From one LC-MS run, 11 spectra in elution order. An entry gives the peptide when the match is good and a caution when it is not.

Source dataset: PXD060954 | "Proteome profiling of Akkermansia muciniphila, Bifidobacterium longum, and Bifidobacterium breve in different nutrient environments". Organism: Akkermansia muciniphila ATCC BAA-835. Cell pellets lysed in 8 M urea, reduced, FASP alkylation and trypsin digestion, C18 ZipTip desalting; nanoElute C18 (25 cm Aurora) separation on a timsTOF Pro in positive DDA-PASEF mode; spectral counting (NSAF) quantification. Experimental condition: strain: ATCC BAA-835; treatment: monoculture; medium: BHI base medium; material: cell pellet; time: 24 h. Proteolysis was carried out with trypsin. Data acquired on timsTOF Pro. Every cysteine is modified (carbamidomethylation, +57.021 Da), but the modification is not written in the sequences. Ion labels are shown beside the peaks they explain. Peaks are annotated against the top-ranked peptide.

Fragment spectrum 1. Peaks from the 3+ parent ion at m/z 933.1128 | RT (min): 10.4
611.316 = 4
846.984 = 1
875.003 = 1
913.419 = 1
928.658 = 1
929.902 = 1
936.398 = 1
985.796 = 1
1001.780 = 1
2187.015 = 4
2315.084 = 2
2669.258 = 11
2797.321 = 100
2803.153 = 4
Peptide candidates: unassigned
Measured neutral mass: 2796.317 Da

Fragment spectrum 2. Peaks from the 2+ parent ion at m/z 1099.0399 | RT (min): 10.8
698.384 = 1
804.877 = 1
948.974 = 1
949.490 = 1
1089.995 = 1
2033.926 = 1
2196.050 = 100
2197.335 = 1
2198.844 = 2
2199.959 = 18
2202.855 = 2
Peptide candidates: unidentified
Measured neutral mass: 2196.065 Da

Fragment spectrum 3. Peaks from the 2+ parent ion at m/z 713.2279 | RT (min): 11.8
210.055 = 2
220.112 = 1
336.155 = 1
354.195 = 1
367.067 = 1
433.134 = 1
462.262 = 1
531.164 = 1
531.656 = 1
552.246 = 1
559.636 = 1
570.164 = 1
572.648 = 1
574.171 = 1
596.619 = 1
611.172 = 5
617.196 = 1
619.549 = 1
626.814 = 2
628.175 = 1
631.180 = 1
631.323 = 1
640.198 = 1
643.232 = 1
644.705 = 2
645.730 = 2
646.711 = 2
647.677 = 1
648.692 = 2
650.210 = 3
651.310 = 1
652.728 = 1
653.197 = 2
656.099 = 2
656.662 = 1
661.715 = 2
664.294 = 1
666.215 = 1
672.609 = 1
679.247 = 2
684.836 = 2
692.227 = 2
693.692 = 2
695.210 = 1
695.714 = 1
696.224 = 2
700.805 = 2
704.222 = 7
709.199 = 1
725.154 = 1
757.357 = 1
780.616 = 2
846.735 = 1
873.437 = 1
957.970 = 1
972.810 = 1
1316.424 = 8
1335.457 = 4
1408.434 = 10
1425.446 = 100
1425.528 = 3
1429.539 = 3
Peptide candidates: unknown
Measured neutral mass: 1424.441 Da

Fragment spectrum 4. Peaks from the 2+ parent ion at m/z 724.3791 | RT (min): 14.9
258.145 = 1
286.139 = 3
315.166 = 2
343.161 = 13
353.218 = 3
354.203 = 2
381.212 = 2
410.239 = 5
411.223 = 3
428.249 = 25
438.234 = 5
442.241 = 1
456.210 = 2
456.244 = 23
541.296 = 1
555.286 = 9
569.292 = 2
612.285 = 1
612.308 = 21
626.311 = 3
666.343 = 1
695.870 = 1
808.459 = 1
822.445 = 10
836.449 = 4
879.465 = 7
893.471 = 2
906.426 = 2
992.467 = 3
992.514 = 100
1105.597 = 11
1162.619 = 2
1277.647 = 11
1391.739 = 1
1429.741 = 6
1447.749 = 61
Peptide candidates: unidentified
Measured neutral mass: 1446.744 Da

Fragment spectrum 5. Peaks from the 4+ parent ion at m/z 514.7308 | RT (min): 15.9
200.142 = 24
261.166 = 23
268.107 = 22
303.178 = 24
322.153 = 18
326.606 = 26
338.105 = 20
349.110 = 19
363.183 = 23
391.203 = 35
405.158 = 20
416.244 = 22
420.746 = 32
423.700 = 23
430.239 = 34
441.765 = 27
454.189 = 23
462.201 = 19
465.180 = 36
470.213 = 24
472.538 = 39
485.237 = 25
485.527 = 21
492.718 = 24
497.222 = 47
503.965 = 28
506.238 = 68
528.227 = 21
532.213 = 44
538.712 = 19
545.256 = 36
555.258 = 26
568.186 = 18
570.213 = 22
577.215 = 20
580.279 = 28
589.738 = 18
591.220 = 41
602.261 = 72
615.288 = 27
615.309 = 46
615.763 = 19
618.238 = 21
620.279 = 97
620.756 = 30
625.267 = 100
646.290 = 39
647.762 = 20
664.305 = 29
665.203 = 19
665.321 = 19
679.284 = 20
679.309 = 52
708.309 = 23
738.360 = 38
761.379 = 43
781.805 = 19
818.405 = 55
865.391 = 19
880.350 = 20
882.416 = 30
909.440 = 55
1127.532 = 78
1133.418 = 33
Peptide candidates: no confident match
Measured neutral mass: 2054.894 Da

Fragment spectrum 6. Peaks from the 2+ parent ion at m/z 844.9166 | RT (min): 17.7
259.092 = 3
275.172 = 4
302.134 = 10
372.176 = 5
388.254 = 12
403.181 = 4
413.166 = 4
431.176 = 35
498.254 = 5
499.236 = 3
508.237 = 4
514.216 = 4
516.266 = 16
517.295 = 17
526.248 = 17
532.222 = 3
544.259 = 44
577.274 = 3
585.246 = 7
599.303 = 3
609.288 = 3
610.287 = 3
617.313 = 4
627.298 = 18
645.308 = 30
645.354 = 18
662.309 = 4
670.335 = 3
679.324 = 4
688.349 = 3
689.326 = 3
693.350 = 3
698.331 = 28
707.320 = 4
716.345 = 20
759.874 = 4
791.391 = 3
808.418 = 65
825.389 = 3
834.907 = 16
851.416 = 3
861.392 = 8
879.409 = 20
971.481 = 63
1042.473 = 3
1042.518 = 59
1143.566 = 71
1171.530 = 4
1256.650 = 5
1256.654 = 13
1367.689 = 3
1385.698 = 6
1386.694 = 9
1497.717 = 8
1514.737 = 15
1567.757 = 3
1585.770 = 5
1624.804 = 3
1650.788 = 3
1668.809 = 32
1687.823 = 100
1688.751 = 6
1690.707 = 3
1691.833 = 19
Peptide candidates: unassigned
Measured neutral mass: 1687.819 Da
Several fragments fit a peptide of similar m/z: TAEELTAYYQELQK (2+, m/z 843.91): 275.172 y2; 302.134 b3; 388.254 y3; 431.176 b4; 517.295 y4; 544.259 b5; 645.308 b6; 645.354 y5; 716.345 b7; 808.418 y6; 879.409 b8; 971.481 y7; 1042.473 b9; 1042.518 y8; 1143.566 y9; 1256.654 y10; 1385.698 y11; 1514.737 y12; 1585.770 y13

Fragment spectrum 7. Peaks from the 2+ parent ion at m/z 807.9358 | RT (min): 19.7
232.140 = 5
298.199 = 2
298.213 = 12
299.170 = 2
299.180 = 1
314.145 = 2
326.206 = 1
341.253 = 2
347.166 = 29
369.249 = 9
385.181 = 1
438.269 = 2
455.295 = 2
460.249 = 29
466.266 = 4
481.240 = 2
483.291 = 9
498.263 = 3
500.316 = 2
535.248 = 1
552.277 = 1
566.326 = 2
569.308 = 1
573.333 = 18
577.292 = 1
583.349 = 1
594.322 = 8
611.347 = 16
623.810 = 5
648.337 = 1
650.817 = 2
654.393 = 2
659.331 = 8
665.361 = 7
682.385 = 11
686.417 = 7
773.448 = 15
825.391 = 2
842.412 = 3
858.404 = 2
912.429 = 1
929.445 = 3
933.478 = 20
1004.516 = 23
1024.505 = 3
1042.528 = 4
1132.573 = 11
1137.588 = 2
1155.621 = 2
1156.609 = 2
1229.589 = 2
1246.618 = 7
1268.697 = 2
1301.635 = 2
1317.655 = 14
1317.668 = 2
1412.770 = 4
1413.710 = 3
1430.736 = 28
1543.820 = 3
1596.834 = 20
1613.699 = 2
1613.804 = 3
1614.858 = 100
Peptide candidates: no reliable match
Measured neutral mass: 1613.857 Da
Several fragments fit a peptide of similar m/z: ALLANQACSLILNGR (2+, m/z 807.43): 232.140 y2; 298.213 b3; 369.249 b4; 483.291 b5; 611.347 b6; 682.385 b7; 929.445 b9; 1155.621 b11; 1268.697 b12

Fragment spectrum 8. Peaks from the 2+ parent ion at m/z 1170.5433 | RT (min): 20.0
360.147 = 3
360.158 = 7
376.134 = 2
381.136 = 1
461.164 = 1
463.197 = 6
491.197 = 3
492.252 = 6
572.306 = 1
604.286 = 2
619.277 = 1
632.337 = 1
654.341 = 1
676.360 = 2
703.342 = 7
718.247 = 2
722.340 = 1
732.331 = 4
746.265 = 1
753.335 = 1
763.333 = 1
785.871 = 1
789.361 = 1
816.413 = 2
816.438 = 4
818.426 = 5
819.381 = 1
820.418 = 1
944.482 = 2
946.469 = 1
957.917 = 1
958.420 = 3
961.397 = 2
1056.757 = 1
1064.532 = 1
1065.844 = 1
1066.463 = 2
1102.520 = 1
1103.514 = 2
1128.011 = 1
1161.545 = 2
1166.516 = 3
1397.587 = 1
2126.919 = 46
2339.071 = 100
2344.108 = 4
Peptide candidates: no confident match
Measured neutral mass: 2339.072 Da

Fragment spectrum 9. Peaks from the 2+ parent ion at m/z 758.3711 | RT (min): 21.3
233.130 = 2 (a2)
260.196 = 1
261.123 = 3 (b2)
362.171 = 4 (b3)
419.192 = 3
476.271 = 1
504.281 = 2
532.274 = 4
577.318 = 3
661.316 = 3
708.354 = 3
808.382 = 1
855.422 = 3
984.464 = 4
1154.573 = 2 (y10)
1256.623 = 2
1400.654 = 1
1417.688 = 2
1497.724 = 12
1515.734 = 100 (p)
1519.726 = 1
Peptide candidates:
* M(ox)LTMYSSMAVLPR: 25%
Measured neutral mass: 1514.728 Da

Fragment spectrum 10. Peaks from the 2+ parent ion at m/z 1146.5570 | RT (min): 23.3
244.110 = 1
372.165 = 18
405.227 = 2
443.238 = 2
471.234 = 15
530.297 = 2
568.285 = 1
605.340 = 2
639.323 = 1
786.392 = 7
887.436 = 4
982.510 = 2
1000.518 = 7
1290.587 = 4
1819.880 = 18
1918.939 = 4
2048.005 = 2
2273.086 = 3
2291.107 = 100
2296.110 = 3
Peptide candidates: no reliable match
Measured neutral mass: 2291.099 Da
Several fragments fit a peptide of similar m/z: GWQVPAFTLPANCQDTVVMR (2+, m/z 1145.56): 244.110 b2; 372.165 b3; 405.227 y3; 471.234 b4; 568.285 b5; 605.340 y5; 639.323 b6; 786.392 b7; 887.436 b8; 1000.518 b9; 1290.587 y11; 1819.880 y16; 1918.939 y17

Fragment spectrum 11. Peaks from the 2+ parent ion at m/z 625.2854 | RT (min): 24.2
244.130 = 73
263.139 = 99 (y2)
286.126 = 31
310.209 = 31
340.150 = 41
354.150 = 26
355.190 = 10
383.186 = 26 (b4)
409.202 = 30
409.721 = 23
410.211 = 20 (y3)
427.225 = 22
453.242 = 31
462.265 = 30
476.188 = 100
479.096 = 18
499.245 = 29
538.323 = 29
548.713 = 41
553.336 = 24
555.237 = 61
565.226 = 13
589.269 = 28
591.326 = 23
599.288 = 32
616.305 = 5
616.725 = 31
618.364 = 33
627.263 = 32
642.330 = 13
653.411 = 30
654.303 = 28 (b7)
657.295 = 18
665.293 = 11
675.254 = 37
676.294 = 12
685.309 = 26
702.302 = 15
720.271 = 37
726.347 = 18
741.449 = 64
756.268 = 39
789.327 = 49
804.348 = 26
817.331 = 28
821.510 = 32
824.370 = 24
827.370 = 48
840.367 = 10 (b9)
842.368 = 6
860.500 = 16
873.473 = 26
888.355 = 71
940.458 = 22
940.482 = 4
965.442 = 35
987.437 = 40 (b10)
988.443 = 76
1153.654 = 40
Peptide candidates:
* AVDPVGDADFPF: 65%
Measured neutral mass: 1248.556 Da